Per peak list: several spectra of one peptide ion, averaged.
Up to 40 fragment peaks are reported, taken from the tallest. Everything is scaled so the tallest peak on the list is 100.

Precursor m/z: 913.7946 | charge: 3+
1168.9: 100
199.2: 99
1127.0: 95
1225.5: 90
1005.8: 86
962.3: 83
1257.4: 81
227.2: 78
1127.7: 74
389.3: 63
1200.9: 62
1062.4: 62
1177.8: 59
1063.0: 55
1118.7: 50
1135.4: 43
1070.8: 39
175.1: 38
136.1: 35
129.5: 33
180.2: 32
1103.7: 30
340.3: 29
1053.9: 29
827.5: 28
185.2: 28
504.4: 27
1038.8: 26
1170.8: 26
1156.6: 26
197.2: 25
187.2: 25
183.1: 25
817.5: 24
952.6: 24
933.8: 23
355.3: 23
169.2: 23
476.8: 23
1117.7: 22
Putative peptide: LILM[+15.9949]ENSGLVNMLVEDRYEDLTR (99%)
PTMs: oxidation on M4
Elemental formula: C117H195N31O40S2
Monoisotopic mass: 2738.3619 Da
Matched intensity: 55%
Assigned peaks: [(199.2, "a(2)"), (1127.0, "y(19)^2+"), (1005.8, "y(17)^2+"), (962.3, "y(16)^2+"), (1257.4, "y(21)^2+"), (227.2, "b(2)"), (389.3, "y(3)"), (1200.9, "y(20)^2+"), (1062.4, "y(18)^2+"), (1118.7, "b(19)^2+"), (175.1, "y(1)"), (136.1, "Imm-Y"), (340.3, "b(3)"), (827.5, "y(13)^2+"), (504.4, "y(4)"), (817.5, "b(7)"), (952.6, "y(7)"), (933.8, "y(15)^2+"), (476.8, "y(7)^2+")]

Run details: Species sampled: Zea mays. Spectra were acquired by HCD fragmentation. Fragments were measured at unit resolution, so match them within 0.5 m/z.